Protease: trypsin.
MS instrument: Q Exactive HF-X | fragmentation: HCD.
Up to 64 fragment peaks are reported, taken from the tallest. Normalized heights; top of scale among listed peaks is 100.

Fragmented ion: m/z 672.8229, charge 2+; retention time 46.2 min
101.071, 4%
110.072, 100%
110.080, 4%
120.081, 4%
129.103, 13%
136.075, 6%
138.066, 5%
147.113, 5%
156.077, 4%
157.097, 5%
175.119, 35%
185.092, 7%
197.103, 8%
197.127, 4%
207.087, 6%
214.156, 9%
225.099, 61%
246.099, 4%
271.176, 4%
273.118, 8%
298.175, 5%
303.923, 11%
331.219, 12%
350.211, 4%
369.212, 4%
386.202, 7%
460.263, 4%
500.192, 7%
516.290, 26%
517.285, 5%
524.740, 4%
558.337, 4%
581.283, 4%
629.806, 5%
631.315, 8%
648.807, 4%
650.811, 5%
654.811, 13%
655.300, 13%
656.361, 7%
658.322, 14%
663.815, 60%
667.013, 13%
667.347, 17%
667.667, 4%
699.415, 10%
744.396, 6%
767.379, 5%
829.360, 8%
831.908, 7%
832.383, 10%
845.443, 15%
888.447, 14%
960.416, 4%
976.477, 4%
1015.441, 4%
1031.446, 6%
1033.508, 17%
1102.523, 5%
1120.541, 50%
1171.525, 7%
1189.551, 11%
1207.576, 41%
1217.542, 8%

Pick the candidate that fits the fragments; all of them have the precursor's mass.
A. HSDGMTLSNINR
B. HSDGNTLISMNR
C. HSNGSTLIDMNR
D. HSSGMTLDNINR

D; HSSGMTLDNINR. Count the b and y ions that match: 6 for A, 4 for B, 4 for C and 12 for D.

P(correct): 99%
Assignments:
immonium H: 110.072
y_1: 175.119
a_2: 197.103
b_2-H2O: 207.087
b_2: 225.099
b_5: 500.192
y_4: 516.290
y_5: 631.315
parent-H2O(2+): 663.815
y_6: 744.396
b_8: 829.360
y_7: 845.443
y_8: 976.477
y_9: 1033.508
y_10-H2O: 1102.523
y_10: 1120.541
y_11-H2O: 1189.551
y_11: 1207.576